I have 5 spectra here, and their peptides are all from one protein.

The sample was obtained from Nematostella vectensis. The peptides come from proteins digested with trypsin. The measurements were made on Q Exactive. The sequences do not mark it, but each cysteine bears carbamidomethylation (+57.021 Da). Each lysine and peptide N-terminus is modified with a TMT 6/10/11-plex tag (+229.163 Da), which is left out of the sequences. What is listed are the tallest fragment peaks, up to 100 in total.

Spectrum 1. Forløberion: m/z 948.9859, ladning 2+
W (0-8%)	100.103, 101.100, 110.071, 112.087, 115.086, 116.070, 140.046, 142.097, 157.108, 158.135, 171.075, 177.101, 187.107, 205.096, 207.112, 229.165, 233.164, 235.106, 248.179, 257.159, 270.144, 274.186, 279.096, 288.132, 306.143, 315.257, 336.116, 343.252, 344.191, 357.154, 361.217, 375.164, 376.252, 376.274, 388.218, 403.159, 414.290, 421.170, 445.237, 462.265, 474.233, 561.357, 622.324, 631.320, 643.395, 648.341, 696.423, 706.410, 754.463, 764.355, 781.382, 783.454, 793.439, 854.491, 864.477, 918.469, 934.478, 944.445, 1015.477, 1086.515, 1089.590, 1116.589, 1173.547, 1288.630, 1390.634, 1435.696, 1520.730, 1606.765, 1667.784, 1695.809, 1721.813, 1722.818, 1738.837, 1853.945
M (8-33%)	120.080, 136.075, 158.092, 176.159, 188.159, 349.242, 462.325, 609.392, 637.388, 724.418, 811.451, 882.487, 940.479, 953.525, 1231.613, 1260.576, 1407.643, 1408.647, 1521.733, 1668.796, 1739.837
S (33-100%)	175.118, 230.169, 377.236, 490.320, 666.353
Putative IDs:
1. FLFSSAAYDGFTSVR	0.99
Peak identities: 112.087 (immonium R-NH3) | 120.080 (immonium F) | 136.075 (immonium Y) | 157.108 (y(1)-H2O) | 158.092 (y(1)-NH3) | 175.118 (y(1)) | 177.101 (int GF-CO) | 187.107 (int SV) | 205.096 (int GF) | 207.112 (int FS-CO) | 230.169 (intact tag) | 235.106 (int FS) | 257.159 (y(2)-NH3) | 274.186 (y(2)) | 279.096 (int YD) | 306.143 (int AAY) | 336.116 (int YDG) | 344.191 (y(3)-NH3) | 349.242 (a(1)) | 361.217 (y(3)) | 377.236 (b(1)) | 421.170 (int AAYD) | 445.237 (y(4)-NH3) | 462.265 (y(4)) | 462.325 (a(2)) | 490.320 (b(2)) | 609.392 (a(3)) | 637.388 (b(3)) | 648.341 (y(6)-H2O) | 666.353 (y(6)) | 696.423 (a(4)) | 706.410 (b(4)-H2O) | 724.418 (b(4)) | 764.355 (y(7)-NH3) | 781.382 (y(7)) | 783.454 (a(5)) | 793.439 (b(5)-H2O) | 811.451 (b(5)) | 854.491 (a(6)) | 864.477 (b(6)-H2O) | 882.487 (b(6)) | 944.445 (y(8)) | 953.525 (b(7)) | 1015.477 (y(9)) | 1086.515 (y(10)) | 1116.589 (b(8)) | 1173.547 (y(11)) | 1231.613 (b(9)) | 1260.576 (y(12)) | 1288.630 (b(10)) | 1407.643 (y(13)) | 1435.696 (b(11)) | 1520.730 (y(14))

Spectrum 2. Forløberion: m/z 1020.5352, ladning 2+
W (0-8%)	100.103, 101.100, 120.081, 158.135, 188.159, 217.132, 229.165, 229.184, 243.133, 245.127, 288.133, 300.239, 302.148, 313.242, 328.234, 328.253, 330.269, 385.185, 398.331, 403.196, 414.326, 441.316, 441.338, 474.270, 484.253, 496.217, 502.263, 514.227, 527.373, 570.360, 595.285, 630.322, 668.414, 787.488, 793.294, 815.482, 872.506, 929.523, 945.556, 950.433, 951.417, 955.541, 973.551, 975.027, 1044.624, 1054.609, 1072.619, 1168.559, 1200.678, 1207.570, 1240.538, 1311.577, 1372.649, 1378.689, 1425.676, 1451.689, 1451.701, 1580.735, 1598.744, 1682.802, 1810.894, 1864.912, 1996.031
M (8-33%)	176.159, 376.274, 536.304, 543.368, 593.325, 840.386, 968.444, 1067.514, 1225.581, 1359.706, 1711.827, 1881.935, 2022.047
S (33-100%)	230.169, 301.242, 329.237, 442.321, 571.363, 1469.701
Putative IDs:
1. VLEPFGTVQCSGCK	0.99
Peak identities: 120.081 (immonium F) | 217.132 (int PF-CO) | 230.169 (intact tag) | 243.133 (int LE) | 245.127 (int PF) | 301.242 (a(1)) | 302.148 (int PFG) | 329.237 (b(1)) | 376.274 (y(1)) | 403.196 (int PFGT) | 414.326 (a(2)) | 442.321 (b(2)) | 502.263 (int PFGTV) | 536.304 (y(2)) | 543.368 (a(3)) | 571.363 (b(3)) | 593.325 (y(3)) | 630.322 (int PFGTVQ) | 668.414 (b(4)) | 787.488 (a(5)) | 815.482 (b(5)) | 840.386 (y(5)) | 872.506 (b(6)) | 945.556 (a(7)) | 950.433 (y(6)-H2O) | 951.417 (y(6)-NH3) | 955.541 (b(7)-H2O) | 968.444 (y(6)) | 973.551 (b(7)) | 1044.624 (a(8)) | 1054.609 (b(8)-H2O) | 1067.514 (y(7)) | 1072.619 (b(8)) | 1168.559 (y(8)) | 1200.678 (b(9)) | 1207.570 (y(9)-H2O) | 1225.581 (y(9)) | 1372.649 (y(10)) | 1451.701 (y(11)-H2O) | 1469.701 (y(11)) | 1580.735 (y(12)-H2O) | 1598.744 (y(12)) | 1711.827 (y(13))

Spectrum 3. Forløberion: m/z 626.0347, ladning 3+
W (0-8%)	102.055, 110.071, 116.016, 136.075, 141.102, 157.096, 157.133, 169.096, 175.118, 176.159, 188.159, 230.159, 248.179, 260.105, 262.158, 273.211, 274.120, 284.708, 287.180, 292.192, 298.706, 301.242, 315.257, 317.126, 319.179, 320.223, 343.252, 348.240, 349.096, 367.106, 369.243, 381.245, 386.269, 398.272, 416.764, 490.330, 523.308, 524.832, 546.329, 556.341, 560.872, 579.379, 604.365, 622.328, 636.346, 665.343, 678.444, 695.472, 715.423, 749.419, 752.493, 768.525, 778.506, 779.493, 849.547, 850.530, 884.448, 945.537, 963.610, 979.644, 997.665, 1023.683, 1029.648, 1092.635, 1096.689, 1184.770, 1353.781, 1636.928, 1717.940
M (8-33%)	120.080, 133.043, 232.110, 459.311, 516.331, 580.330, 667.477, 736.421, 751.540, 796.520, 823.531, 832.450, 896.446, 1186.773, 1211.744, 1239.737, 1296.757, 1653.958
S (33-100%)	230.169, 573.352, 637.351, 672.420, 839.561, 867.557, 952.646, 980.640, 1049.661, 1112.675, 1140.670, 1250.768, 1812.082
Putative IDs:
1. RPLVTAICVGGM(+15.99)K	0.99
Peak identities: 133.043 (immonium C(cam)) | 230.159 (y(2)-CH4SO²⁺) | 230.169 (intact tag) | 262.158 (y(2)²⁺) | 287.180 (y(4)-CH4SO²⁺) | 298.706 (b(3)²⁺) | 317.126 (int CVG) | 319.179 (y(4)²⁺) | 348.240 (b(4)²⁺) | 386.269 (b(1)) | 459.311 (y(2)-CH4SO) | 516.331 (y(3)-CH4SO) | 523.308 (y(2)) | 573.352 (y(4)-CH4SO) | 579.379 (b(3)-NH3) | 580.330 (y(3)) | 637.351 (y(4)) | 667.477 (a(4)) | 672.420 (y(5)-CH4SO) | 678.444 (b(4)-NH3) | 695.472 (b(4)) | 736.421 (y(5)) | 768.525 (a(5)) | 778.506 (b(5)-H2O) | 779.493 (b(5)-NH3) | 796.520 (b(5)) | 832.450 (y(6)-CH4SO) | 839.561 (a(6)) | 849.547 (b(6)-H2O) | 850.530 (b(6)-NH3) | 867.557 (b(6)) | 896.446 (y(6)) | 945.537 (y(7)-CH4SO) | 952.646 (a(7)) | 963.610 (b(7)-NH3) | 980.640 (b(7)) | 1112.675 (a(8)) | 1140.670 (b(8)) | 1211.744 (a(9)) | 1239.737 (b(9)) | 1296.757 (b(10)) | 1353.781 (b(11))

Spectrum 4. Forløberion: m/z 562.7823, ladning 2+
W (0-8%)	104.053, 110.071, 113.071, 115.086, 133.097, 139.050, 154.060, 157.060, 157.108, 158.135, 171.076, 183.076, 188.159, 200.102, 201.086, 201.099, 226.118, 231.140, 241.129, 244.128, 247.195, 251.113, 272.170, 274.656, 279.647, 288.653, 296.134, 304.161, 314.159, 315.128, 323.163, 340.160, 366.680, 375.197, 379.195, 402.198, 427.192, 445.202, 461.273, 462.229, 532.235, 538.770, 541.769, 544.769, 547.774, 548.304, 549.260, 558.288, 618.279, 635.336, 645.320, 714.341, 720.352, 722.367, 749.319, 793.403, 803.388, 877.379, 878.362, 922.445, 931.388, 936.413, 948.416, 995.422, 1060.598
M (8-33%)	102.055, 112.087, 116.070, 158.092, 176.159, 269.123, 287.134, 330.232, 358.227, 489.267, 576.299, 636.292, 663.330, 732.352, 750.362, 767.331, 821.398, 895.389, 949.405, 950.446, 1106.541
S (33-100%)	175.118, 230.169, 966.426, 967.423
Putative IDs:
1. QMSSSAER	0.99
Peak identities: 102.055 (immonium E) | 104.053 (immonium M) | 112.087 (immonium R-NH3) | 157.108 (y(1)-H2O) | 158.092 (y(1)-NH3) | 175.118 (y(1)) | 183.076 (int AE-H2O) | 201.086 (int AE) | 230.169 (intact tag) | 287.134 (y(2)-NH3) | 304.161 (y(2)) | 330.232 (a(1)) | 358.227 (b(1)) | 375.197 (y(3)) | 445.202 (y(4)-NH3) | 461.273 (a(2)) | 462.229 (y(4)) | 489.267 (b(2)) | 532.235 (y(5)-NH3) | 548.304 (a(3)) | 549.260 (y(5)) | 558.288 (b(3)-H2O) | 576.299 (b(3)) | 618.279 (y(6)-H2O) | 635.336 (a(4)) | 636.292 (y(6)) | 645.320 (b(4)-H2O) | 663.330 (b(4)) | 722.367 (a(5)) | 732.352 (b(5)-H2O) | 749.319 (y(7)-H2O) | 750.362 (b(5)) | 767.331 (y(7)) | 793.403 (a(6)) | 803.388 (b(6)-H2O) | 821.398 (b(6)) | 922.445 (a(7)) | 950.446 (b(7))

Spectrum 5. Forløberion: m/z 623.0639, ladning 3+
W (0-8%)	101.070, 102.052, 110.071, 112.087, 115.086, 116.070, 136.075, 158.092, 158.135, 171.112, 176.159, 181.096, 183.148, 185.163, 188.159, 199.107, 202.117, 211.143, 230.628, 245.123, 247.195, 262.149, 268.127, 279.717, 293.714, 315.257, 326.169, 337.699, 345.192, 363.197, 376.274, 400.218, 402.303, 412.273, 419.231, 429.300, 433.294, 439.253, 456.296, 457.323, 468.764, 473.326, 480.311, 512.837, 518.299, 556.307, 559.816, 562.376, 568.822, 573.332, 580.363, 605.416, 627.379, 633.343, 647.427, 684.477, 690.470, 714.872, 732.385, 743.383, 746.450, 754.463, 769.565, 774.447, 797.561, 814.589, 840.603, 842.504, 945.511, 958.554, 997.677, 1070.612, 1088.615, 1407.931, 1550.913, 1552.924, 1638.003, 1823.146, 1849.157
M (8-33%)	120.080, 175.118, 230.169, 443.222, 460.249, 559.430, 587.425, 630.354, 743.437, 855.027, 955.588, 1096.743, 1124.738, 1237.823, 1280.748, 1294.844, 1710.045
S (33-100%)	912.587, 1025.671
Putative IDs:
1. KPLDLVLGIPTSR	0.99
Peak identities: 112.087 (immonium R-NH3) | 158.092 (y(1)-NH3) | 171.112 (int LG) | 175.118 (y(1)) | 181.096 (int PT-H2O) | 183.148 (int PL-CO) | 199.107 (int PT) | 211.143 (int PL) | 230.169 (intact tag) | 230.628 (y(4)²⁺) | 245.123 (y(2)-NH3) | 262.149 (y(2)) | 326.169 (int PLD) | 363.197 (y(3)) | 439.253 (int PLDL) | 443.222 (y(4)-NH3) | 460.249 (y(4)) | 556.307 (y(5)-NH3) | 559.430 (a(1)) | 573.332 (y(5)) | 587.425 (b(1)) | 630.354 (y(6)) | 684.477 (b(2)) | 743.437 (y(7)) | 769.565 (a(3)) | 797.561 (b(3)) | 842.504 (y(8)) | 912.587 (b(4)) | 955.588 (y(9)) | 997.677 (a(5)) | 1025.671 (b(5)) | 1070.612 (y(10)) | 1096.743 (a(6)) | 1124.738 (b(6)) | 1237.823 (b(7)) | 1280.748 (y(12)) | 1294.844 (b(8)) | 1407.931 (b(9))

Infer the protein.
Uncharacterized protein (NEMVEDRAFT_v1g215413, A7SPH4).

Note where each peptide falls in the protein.
VLEPFGTVQCSGCK (271-284), KPLDLVLGIPTSR (285-297), FLFSSAAYDGFTSVR (446-460), QMSSSAER (549-556), RPLVTAICVGGMK (1024-1036).

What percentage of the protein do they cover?
Sequence coverage: 63/1043 residues, 6%.